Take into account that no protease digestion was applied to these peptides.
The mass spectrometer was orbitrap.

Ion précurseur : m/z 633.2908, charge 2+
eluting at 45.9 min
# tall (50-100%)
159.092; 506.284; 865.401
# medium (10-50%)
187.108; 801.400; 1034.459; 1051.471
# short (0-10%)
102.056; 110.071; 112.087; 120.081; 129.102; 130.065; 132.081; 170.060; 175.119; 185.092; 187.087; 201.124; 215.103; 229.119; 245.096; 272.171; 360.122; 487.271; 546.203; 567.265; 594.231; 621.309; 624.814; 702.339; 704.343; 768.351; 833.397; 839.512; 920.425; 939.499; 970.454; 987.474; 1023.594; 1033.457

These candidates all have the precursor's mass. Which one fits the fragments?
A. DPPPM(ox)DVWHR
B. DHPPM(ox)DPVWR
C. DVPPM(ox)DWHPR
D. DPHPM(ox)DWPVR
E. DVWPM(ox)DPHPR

Candidate E. Matched b and y ion counts: 1 for A, 2 for B, 4 for C, 2 for D and 8 for E.

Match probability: 99%
Matched peaks:
110.071 → immonium H
112.087 → immonium R-NH3
159.092 → immonium W
175.119 → y1
187.108 → a2
215.103 → b2
245.096 → int. PM(ox)
272.171 → y2
360.122 → int. PM(ox)D
506.284 → y4
546.203 → int. WPM(ox)D
567.265 → y9-NH3^2
594.231 → int. PM(ox)DPH
621.309 → y5
704.343 → y6-CH4SO
768.351 → y6
801.400 → y7-CH4SO
865.401 → y7
987.474 → y8-CH4SO
1033.457 → y8-H2O
1034.459 → y8-NH3
1051.471 → y8